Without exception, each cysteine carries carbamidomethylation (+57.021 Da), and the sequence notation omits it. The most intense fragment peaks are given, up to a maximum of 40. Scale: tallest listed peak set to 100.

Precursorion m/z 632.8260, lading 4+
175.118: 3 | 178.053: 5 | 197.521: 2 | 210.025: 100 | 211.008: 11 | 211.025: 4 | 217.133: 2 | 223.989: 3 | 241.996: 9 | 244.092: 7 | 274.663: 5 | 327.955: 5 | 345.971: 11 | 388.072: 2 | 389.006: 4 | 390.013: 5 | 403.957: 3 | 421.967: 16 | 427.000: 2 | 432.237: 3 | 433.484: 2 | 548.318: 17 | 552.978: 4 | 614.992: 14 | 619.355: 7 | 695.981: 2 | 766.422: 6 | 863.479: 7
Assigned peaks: 175.118 y1, 548.318 y4, 274.663 y4^2, 619.355 y5, 766.422 y6, 863.479 y7, 432.237 y7^2, 244.092 b2
Sequence: ENIWKDPQKTFFMPFAPYIR [probable, 90%]
Mods: none
Explained intensity: 21%
Bonds covered: 6 of 19
Stretches of unproven order: E1-N2, I3-M13, P17-I19

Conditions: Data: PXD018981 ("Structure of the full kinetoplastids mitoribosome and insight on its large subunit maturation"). Species listed for the study: Leishmania tarentolae and Trypanosoma cruzi cruzi. Digestion was done with trypsin. Acquisition was done on Q Exactive.